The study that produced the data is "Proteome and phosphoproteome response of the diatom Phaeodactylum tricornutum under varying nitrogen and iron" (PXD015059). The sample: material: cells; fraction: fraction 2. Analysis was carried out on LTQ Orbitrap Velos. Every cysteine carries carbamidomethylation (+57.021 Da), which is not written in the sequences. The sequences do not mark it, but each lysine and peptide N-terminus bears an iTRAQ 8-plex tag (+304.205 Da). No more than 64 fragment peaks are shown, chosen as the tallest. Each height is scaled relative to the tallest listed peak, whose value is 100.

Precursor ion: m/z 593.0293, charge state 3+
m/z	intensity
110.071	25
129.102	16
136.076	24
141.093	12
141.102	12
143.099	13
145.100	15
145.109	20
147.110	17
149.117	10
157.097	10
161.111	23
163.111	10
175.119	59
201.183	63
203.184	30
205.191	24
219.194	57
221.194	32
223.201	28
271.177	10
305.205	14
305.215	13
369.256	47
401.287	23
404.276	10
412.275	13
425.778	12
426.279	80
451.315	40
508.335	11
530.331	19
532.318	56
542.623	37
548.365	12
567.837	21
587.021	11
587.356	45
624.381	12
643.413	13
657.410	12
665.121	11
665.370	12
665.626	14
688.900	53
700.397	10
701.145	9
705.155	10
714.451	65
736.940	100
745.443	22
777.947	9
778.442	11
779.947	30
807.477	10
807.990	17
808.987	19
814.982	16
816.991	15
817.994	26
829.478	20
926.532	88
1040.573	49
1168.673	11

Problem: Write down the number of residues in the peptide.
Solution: The peptide is 10 residues long.

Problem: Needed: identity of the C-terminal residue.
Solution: Arginine [R].

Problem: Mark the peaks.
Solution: y1 +R 175.119, y3 +LL 401.287, y4 +E 530.331, y5 +L 643.413, y6 +A 714.451, y7 +D 829.478, y8 +P 926.532, y9 +N 1040.573, b1^2 +K 369.256, b2^2 +N 426.279, b4^2 +PD 532.318, b5^2 +A 567.837, b6^2 +L 624.381, b7^2 +E 688.900, b8^2 +L 745.443, y2-17 271.177, b8-17^2 736.940, precursor-18^3 587.021, precursor-17^3 587.356, cleaved tag 305.215

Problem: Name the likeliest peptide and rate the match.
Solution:
1. KNPDALELLR (confidence 99%)